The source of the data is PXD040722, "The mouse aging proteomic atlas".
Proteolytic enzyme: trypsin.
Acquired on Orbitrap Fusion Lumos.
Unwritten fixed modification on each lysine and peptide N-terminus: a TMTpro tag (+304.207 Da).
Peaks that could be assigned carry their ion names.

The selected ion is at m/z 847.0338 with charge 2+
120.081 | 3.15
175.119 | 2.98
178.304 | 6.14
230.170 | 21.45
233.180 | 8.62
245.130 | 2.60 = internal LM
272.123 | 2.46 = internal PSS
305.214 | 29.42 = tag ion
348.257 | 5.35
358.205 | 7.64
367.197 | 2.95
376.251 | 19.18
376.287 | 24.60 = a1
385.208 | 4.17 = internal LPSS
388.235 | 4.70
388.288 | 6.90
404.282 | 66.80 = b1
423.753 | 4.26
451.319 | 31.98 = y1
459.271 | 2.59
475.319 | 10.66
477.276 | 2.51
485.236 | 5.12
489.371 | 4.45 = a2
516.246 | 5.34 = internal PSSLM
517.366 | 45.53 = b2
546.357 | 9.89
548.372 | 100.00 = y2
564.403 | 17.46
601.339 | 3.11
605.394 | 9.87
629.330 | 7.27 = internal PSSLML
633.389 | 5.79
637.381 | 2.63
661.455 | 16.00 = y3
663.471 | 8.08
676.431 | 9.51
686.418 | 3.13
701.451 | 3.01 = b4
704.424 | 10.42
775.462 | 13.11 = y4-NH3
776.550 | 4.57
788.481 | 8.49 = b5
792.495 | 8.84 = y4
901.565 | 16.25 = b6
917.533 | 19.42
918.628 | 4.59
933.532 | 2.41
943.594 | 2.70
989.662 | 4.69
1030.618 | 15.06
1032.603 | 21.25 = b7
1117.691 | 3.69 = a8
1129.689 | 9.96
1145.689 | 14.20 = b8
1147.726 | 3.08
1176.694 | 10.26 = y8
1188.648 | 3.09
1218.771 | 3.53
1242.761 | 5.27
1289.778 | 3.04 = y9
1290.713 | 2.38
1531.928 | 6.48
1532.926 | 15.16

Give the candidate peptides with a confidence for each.
VLPSSLMLPK
Assignment confidence: 99%

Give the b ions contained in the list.
b1, b2, b4, b5, b6, b7 and b8.